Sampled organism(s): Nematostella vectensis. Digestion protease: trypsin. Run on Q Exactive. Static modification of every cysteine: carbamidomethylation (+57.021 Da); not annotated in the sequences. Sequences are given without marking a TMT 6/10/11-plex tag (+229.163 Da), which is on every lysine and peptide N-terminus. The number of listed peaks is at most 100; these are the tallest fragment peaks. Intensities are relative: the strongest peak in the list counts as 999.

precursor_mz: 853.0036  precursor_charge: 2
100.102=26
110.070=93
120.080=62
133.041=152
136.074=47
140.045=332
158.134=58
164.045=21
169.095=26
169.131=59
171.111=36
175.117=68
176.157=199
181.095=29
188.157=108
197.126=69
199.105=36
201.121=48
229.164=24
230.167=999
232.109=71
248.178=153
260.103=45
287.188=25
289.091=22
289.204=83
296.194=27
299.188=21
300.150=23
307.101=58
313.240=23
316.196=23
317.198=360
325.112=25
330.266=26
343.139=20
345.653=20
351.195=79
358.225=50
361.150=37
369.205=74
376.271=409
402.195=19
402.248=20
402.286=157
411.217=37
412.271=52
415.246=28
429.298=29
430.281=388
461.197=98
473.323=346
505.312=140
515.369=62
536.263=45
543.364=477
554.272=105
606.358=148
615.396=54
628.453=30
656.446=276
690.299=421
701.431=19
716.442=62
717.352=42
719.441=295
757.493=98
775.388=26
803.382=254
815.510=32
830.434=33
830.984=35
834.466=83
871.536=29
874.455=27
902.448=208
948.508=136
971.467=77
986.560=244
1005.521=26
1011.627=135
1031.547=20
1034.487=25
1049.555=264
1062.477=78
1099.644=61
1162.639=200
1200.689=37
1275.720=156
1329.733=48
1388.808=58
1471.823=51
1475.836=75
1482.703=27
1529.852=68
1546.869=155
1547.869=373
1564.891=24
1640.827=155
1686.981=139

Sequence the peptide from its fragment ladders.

The precursor ion (m/z 853.0036, charge 2+) has a neutral mass of 1703.993 Da.

With water plus a proton (19.018) as the starting point, the y ladder from the C-terminus reads:
y1 376.271: +357.253 = K(+229.16)
y2 505.312: +129.041 = E
y3 606.358: +101.046 = T
y4 719.441: +113.083 = L/I
y5 834.466: +115.025 = D
y6 948.508: +114.042 = N
y7 1049.555: +101.047 = T
y8 1162.639: +113.084 = L/I
y9 1275.720: +113.081 = L/I
y10 1388.808: +113.088 = L/I
What is left from the last y ion to MH+: 316.19 = S with the terminal +229.16

b ions read from the N-terminal end; the starting point is a proton (1.007):
b1 317.198: +316.191 = S with the terminal +229.16
b2 430.281: +113.083 = L/I
b3 543.364: +113.083 = L/I
b4 656.446: +113.082 = L/I
b5 757.493: +101.047 = T
b6 871.536: +114.043 = N
b7 986.560: +115.024 = D
b8 1099.644: +113.084 = L/I
b9 1200.689: +101.045 = T
b10 1329.733: +129.044 = E
From: last b ion; to: whole peptide (MH+ - H2O); difference: 357.26 = K(+229.16)

Match = SILLTNDLTEK, mass (calc.) = 1704.007 Da. Telling L from I takes more than these masses.

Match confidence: very strong, 99%
Annotation: {"whole tag": 230.17, "a(1)": 289.20, "b(1)": 317.20, "y(1)": 376.27, "a(2)": 402.29, "b(2)-18": 412.27, "b(2)": 430.28, "y(2)": 505.31, "a(3)": 515.37, "b(3)": 543.36, "y(3)": 606.36, "a(4)": 628.45, "b(4)": 656.45, "y(4)-18": 701.43, "y(4)": 719.44, "b(5)": 757.49, "y(5)": 834.47, "b(6)": 871.54, "y(6)": 948.51, "b(7)": 986.56, "y(7)-18": 1031.55, "y(7)": 1049.56, "b(8)": 1099.64, "y(8)": 1162.64, "b(9)": 1200.69, "y(9)": 1275.72, "b(10)": 1329.73, "y(10)": 1388.81}